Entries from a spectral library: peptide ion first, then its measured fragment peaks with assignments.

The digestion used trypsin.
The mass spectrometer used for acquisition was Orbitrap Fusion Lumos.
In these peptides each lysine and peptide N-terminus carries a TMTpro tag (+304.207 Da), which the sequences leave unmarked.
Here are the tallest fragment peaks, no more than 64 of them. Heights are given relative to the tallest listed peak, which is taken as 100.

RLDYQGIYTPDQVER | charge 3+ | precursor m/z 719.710
	Masse 175.119, Int. 14 = y1+
	Masse 205.537, Int. 6
	Masse 224.068, Int. 6
	Masse 226.822, Int. 100
	Masse 230.169, Int. 11
	Masse 258.811, Int. 6
	Masse 266.691, Int. 5
	Masse 272.172, Int. 16
	Masse 305.214, Int. 8 = intact tag
	Masse 323.226, Int. 6
	Masse 341.146, Int. 12 = int. PDQ
	Masse 345.217, Int. 61 = b3++
	Masse 363.199, Int. 12
	Masse 451.321, Int. 30
	Masse 462.755, Int. 6
	Masse 490.778, Int. 11 = b5++
	Masse 519.289, Int. 23 = b6++
	Masse 525.779, Int. 11
	Masse 531.288, Int. 49 = y4+
	Masse 534.309, Int. 7
	Masse 557.300, Int. 13
	Masse 561.833, Int. 35
	Masse 562.322, Int. 7
	Masse 575.831, Int. 24 = b7++
	Masse 606.305, Int. 11
	Masse 612.320, Int. 10
	Masse 657.363, Int. 19 = b8++
	Masse 657.791, Int. 6
	Masse 676.400, Int. 7
	Masse 677.344, Int. 16
	Masse 698.879, Int. 8 = b9-H2O++
	Masse 707.886, Int. 20 = b9++
	Masse 740.381, Int. 17
	Masse 743.370, Int. 34 = y6+
	Masse 745.320, Int. 9
	Masse 778.391, Int. 36
	Masse 813.925, Int. 14 = b11++
	Masse 844.417, Int. 10 = y7+
	Masse 853.456, Int. 7
	Masse 878.451, Int. 8
	Masse 891.474, Int. 32
	Masse 981.526, Int. 33
	Masse 993.001, Int. 9
	Masse 998.499, Int. 20
	Masse 1000.506, Int. 16
	Masse 1001.005, Int. 31
	Masse 1001.507, Int. 63
	Masse 1007.480, Int. 26 = y8+
	Masse 1015.508, Int. 9
	Masse 1052.562, Int. 20
	Masse 1122.657, Int. 9
	Masse 1153.602, Int. 29
	Masse 1155.790, Int. 7
	Masse 1177.589, Int. 9 = y10+
	Masse 1277.746, Int. 12
	Masse 1281.750, Int. 20
	Masse 1282.750, Int. 20
	Masse 1313.725, Int. 9 = b8+
	Masse 1468.707, Int. 19 = y12+
	Masse 1471.754, Int. 7
	Masse 2185.414, Int. 7
Probability: 0.99

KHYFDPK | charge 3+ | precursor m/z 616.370
	Masse 226.818, Int. 54
	Masse 226.834, Int. 16
	Masse 230.170, Int. 22
	Masse 246.073, Int. 3
	Masse 277.797, Int. 3
	Masse 284.807, Int. 3
	Masse 305.215, Int. 12 = intact tag
	Masse 323.227, Int. 4
	Masse 347.248, Int. 3
	Masse 355.266, Int. 5
	Masse 369.262, Int. 6 = b1++
	Masse 388.288, Int. 7
	Masse 391.246, Int. 5
	Masse 392.253, Int. 7
	Masse 393.254, Int. 7
	Masse 394.255, Int. 8
	Masse 407.997, Int. 3
	Masse 418.299, Int. 6
	Masse 432.273, Int. 3
	Masse 433.274, Int. 8
	Masse 437.792, Int. 18 = b2++
	Masse 451.321, Int. 14 = y1+
	Masse 471.094, Int. 3
	Masse 492.685, Int. 3
	Masse 505.327, Int. 10
	Masse 519.323, Int. 17 = b3++
	Masse 547.368, Int. 6
	Masse 548.373, Int. 100 = y2+
	Masse 563.226, Int. 6 = int. HYFD
	Masse 565.297, Int. 5
	Masse 582.398, Int. 4
	Masse 583.402, Int. 5
	Masse 650.371, Int. 28 = b5++
	Masse 650.872, Int. 30 = b5++ 13C
	Masse 663.401, Int. 6 = y3+
	Masse 685.840, Int. 4
	Masse 725.328, Int. 4
	Masse 737.517, Int. 4 = b1+
	Masse 745.545, Int. 6
	Masse 772.451, Int. 4
	Masse 810.469, Int. 8 = y4+
	Masse 843.490, Int. 5
	Masse 843.991, Int. 14
	Masse 845.493, Int. 12
	Masse 845.991, Int. 24
	Masse 846.495, Int. 38
	Masse 880.516, Int. 6
	Masse 986.486, Int. 5
	Masse 991.496, Int. 3
	Masse 1070.577, Int. 4
	Masse 1110.599, Int. 4 = y6+
	Masse 1138.610, Int. 8
	Masse 1142.612, Int. 15
	Masse 1143.618, Int. 15
	Masse 1144.617, Int. 20
	Masse 1145.611, Int. 24
	Masse 1299.743, Int. 15 = b5+
	Masse 1525.841, Int. 5
	Masse 1532.866, Int. 5
	Masse 1533.849, Int. 9
	Masse 1536.872, Int. 10
	Masse 1537.866, Int. 14
	Masse 1539.854, Int. 14
Probability: 0.99

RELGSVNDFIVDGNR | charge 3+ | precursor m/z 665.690
	Masse 175.118, Int. 13 = y1+
	Masse 226.822, Int. 18
	Masse 230.169, Int. 3
	Masse 272.135, Int. 4 = y2-NH3+
	Masse 281.684, Int. 4
	Masse 295.682, Int. 3 = b2++
	Masse 312.130, Int. 3
	Masse 329.155, Int. 4 = y3-NH3+
	Masse 346.182, Int. 83 = y3+
	Masse 377.145, Int. 3 = int. NDF
	Masse 401.740, Int. 3
	Masse 410.254, Int. 4
	Masse 424.251, Int. 7 = b5++
	Masse 427.155, Int. 3
	Masse 444.182, Int. 3 = y4-NH3+
	Masse 451.318, Int. 3
	Masse 459.786, Int. 11
	Masse 461.209, Int. 13 = y4+
	Masse 473.785, Int. 4 = b6++
	Masse 482.298, Int. 3
	Masse 530.807, Int. 11 = b7++
	Masse 552.327, Int. 6
	Masse 560.277, Int. 28 = y5+
	Masse 566.299, Int. 3
	Masse 573.330, Int. 6 = b2-NH3+
	Masse 579.808, Int. 6 = b8-NH3++
	Masse 587.819, Int. 4
	Masse 588.319, Int. 100 = b8++
	Masse 621.314, Int. 13
	Masse 659.686, Int. 9 = precursor-H2O+++
	Masse 660.015, Int. 19 = precursor-NH3+++
	Masse 661.854, Int. 39 = b9++
	Masse 673.361, Int. 17 = y6+
	Masse 704.398, Int. 4
	Masse 718.395, Int. 19 = b10++
	Masse 743.434, Int. 6 = b4-NH3+
	Masse 758.364, Int. 6
	Masse 767.932, Int. 5 = b11++
	Masse 812.458, Int. 4
	Masse 820.428, Int. 39 = y7+
	Masse 825.443, Int. 19 = b12++
	Masse 830.466, Int. 7 = b5-NH3+
	Masse 847.408, Int. 7
	Masse 883.456, Int. 3
	Masse 910.959, Int. 8
	Masse 911.459, Int. 11
	Masse 917.460, Int. 18
	Masse 919.467, Int. 38
	Masse 920.470, Int. 42
	Masse 935.456, Int. 8 = y8+
	Masse 1014.500, Int. 3
	Masse 1018.507, Int. 5
	Masse 1020.516, Int. 6
	Masse 1032.474, Int. 3 = y9-NH3+
	Masse 1035.519, Int. 3
	Masse 1049.496, Int. 13 = y9+
	Masse 1175.635, Int. 13 = b8+
	Masse 1235.609, Int. 4 = y11+
	Masse 1292.614, Int. 5 = y12+
	Masse 1322.699, Int. 6 = b9+
	Masse 1405.712, Int. 5 = y13+
	Masse 1492.754, Int. 4
	Masse 1493.764, Int. 5
	Masse 1494.759, Int. 7
Probability: 0.99

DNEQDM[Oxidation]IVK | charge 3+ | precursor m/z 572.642
	Masse 226.083, Int. 2 = int. NE-H2O
	Masse 226.822, Int. 28
	Masse 230.170, Int. 12
	Masse 232.176, Int. 2
	Masse 233.132, Int. 8
	Masse 240.098, Int. 2
	Masse 243.447, Int. 3
	Masse 244.092, Int. 9 = int. NE
	Masse 246.042, Int. 2
	Masse 263.069, Int. 16 = int. DM[Oxidation]
	Masse 305.214, Int. 10 = intact tag
	Masse 314.156, Int. 5
	Masse 323.225, Int. 6
	Masse 323.654, Int. 4
	Masse 332.167, Int. 12
	Masse 378.677, Int. 5
	Masse 388.288, Int. 5
	Masse 395.670, Int. 5
	Masse 396.196, Int. 5
	Masse 404.675, Int. 7
	Masse 420.241, Int. 25 = b1+
	Masse 436.191, Int. 7
	Masse 436.685, Int. 8
	Masse 444.703, Int. 10
	Masse 445.199, Int. 10
	Masse 451.319, Int. 98 = y1+
	Masse 453.711, Int. 11
	Masse 528.767, Int. 8
	Masse 534.284, Int. 40 = b2+
	Masse 537.771, Int. 11
	Masse 540.858, Int. 12
	Masse 550.388, Int. 100 = y2+
	Masse 601.804, Int. 3
	Masse 635.328, Int. 8 = a3+
	Masse 646.304, Int. 3 = b3-NH3+
	Masse 663.325, Int. 42 = b3+
	Masse 663.471, Int. 19 = y3+
	Masse 680.352, Int. 3
	Masse 745.561, Int. 3
	Masse 747.512, Int. 3
	Masse 748.907, Int. 2
	Masse 763.388, Int. 6 = a4+
	Masse 773.375, Int. 3 = b4-H2O+
	Masse 774.367, Int. 3
	Masse 791.386, Int. 12 = b4+
	Masse 861.536, Int. 2 = y5-CH4SO+
	Masse 888.407, Int. 3 = b5-H2O+
	Masse 889.390, Int. 8 = b5-NH3+
	Masse 906.411, Int. 42 = b5+
	Masse 923.580, Int. 2
	Masse 925.590, Int. 3
	Masse 989.451, Int. 5 = b6-CH4SO+
	Masse 1036.436, Int. 2
	Masse 1053.450, Int. 13 = b6+
Probability: 0.99

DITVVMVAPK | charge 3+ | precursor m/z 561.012
	Masse 110.071, Int. 5
	Masse 120.080, Int. 5
	Masse 203.121, Int. 4 = int. VM-CO
	Masse 216.097, Int. 2
	Masse 226.815, Int. 11
	Masse 226.831, Int. 7
	Masse 230.169, Int. 7
	Masse 231.115, Int. 6 = int. VM
	Masse 253.093, Int. 2
	Masse 274.689, Int. 29 = y2++
	Masse 295.139, Int. 4
	Masse 305.213, Int. 7 = intact tag
	Masse 308.684, Int. 7
	Masse 313.151, Int. 4
	Masse 317.691, Int. 3
	Masse 328.705, Int. 3
	Masse 342.702, Int. 10
	Masse 358.218, Int. 23
	Masse 367.223, Int. 9
	Masse 388.285, Int. 7
	Masse 400.216, Int. 39
	Masse 416.758, Int. 16
	Masse 420.241, Int. 10 = b1+
	Masse 434.255, Int. 7
	Masse 442.761, Int. 5
	Masse 447.288, Int. 4
	Masse 451.319, Int. 34 = y1+
	Masse 456.757, Int. 5
	Masse 505.330, Int. 4 = a2+
	Masse 508.340, Int. 9
	Masse 519.273, Int. 3
	Masse 533.324, Int. 7 = b2+
	Masse 547.339, Int. 8
	Masse 548.372, Int. 100 = y2+
	Masse 566.346, Int. 8 = y8-NH3++
	Masse 576.329, Int. 3
	Masse 616.362, Int. 21 = b3-H2O+
	Masse 619.408, Int. 21 = y3+
	Masse 634.371, Int. 33 = b3+
	Masse 655.408, Int. 9
	Masse 669.395, Int. 3
	Masse 689.411, Int. 5
	Masse 694.404, Int. 5
	Masse 695.404, Int. 6
	Masse 705.444, Int. 6 = a4+
	Masse 715.429, Int. 8 = b4-H2O+
	Masse 718.477, Int. 7 = y4+
	Masse 724.442, Int. 1
	Masse 732.439, Int. 4
	Masse 733.439, Int. 91 = b4+
	Masse 745.508, Int. 1
	Masse 768.490, Int. 4
	Masse 799.425, Int. 2
	Masse 803.456, Int. 6
	Masse 804.523, Int. 2
	Masse 807.489, Int. 2
	Masse 808.485, Int. 4
	Masse 831.507, Int. 3
	Masse 832.507, Int. 66 = b5+
	Masse 849.520, Int. 2 = y5+
	Masse 963.546, Int. 24 = b6+
	Masse 1023.581, Int. 1
	Masse 1062.614, Int. 1 = b7+
	Masse 1082.672, Int. 1
Probability: 0.99